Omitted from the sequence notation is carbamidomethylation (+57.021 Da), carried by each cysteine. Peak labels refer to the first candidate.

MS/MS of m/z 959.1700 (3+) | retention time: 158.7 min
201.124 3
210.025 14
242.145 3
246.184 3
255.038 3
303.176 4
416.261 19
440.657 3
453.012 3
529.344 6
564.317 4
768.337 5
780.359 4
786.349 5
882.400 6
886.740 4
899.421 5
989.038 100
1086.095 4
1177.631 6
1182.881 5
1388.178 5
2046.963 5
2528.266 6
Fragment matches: {"y2": 303.176, "y3": 416.261, "y4": 529.344, "y16++": 989.038, "b8": 786.349, "b9": 899.421, "b8-H2O": 768.337, "b9-NH3": 882.400, "PPQQL internal": 564.317}
Best candidate: DANPLGSMIPPQQLQQQQQMLILQR
How sure: 60%
Precursor neutral mass: 2874.488 Da

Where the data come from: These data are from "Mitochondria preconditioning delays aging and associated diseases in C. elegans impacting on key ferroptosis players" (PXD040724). Sample source (organism): Caenorhabditis elegans. Experimental condition: material: whole worms; extract: tryptic digest of worm lysate. Enzyme used for proteolysis: trypsin. Acquisition was done on Q Exactive.